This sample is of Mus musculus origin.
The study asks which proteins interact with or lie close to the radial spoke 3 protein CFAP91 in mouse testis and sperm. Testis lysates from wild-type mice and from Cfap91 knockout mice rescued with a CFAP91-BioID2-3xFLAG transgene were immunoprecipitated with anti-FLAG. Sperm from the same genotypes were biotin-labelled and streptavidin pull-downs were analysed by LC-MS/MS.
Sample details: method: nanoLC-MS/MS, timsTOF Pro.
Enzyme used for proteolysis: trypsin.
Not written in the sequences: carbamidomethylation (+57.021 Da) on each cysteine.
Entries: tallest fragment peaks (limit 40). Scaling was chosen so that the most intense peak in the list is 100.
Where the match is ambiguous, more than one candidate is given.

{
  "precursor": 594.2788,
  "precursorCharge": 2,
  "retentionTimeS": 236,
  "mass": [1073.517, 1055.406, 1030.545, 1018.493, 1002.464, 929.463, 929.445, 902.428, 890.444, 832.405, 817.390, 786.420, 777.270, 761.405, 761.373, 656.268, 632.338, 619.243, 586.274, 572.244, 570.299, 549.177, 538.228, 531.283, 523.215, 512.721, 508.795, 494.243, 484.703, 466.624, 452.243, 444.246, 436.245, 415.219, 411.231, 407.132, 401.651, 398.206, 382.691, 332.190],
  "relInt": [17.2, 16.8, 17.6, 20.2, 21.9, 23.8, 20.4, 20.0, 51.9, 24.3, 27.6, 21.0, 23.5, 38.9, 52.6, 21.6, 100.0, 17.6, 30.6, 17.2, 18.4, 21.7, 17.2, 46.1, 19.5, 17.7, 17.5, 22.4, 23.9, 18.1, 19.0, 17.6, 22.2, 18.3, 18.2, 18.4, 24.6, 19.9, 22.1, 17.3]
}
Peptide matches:
1. NSGPAETGDLAR: 0.90
Mods: none | Calculated monoisotopic mass: 1186.5578 Da | Bonds covered: 6 of 11 | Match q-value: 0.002 | Order taken from the database: S2-G3, G8-R12
Ions assigned: 531.283 (y5); 538.228 (b6-18); 632.338 (y6); 761.373 (y7); 832.405 (y8); 929.463 (y9); 1073.517 (y11)